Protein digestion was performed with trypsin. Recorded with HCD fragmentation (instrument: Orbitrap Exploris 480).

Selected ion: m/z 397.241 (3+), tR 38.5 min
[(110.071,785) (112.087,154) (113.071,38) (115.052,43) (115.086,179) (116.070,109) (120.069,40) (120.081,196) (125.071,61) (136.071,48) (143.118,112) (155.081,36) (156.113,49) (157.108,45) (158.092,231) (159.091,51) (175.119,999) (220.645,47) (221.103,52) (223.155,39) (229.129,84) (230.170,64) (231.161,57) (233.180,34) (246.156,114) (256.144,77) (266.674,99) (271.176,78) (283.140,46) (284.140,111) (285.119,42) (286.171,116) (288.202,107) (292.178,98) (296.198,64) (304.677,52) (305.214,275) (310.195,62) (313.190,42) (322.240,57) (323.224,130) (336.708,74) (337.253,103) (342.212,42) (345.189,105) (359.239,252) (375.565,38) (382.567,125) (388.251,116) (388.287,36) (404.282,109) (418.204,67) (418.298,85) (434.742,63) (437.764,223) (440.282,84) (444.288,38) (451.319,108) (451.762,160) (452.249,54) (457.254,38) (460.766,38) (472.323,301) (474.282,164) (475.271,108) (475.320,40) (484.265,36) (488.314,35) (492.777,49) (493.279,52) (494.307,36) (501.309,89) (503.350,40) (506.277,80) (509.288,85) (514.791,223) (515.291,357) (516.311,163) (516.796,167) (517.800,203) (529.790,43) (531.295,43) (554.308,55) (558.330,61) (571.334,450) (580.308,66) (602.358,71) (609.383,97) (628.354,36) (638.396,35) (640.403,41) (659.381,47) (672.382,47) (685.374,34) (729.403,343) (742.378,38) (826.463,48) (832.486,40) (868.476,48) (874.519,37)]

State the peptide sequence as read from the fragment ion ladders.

In neutral form, the 3+ precursor at m/z 397.241 has a mass of 1188.701 Da.

y ladder as read from the C-terminus, with water plus a proton (19.018) as the base:
y1 175.119: +156.101 = R
y2 288.202: +113.083 = L/I
y3 474.282: +186.080 = W
y4 571.334: +97.052 = P
y5 672.382: +101.048 = T
y6 729.403: +57.021 = G
Intact peptide (MH+) less the final y ion: 460.31 = R with the terminal +304.21

[TMTpro]-RGTPWLR matches; calculated mass 1188.705 Da. These steps cannot tell L from I.

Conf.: high, 99%
Fragment assignments: 175.119 y1, 288.202 y2, 474.282 y3, 571.334 y4, 286.171 y4(2+), 672.382 y5, 729.403 y6, 231.161 b1(2+), 310.195 b3(2+), 451.762 b5(2+), 157.108 y1-H2O, 158.092 y1-NH3, 271.176 y2-NH3, 457.254 y3-NH3, 229.129 y3-NH3(2+), 554.308 y4-NH3, 501.309 b2-NH3, 602.358 b3-NH3, 112.087 imm. R-NH3, 159.091 imm. W, 305.214 cleaved tag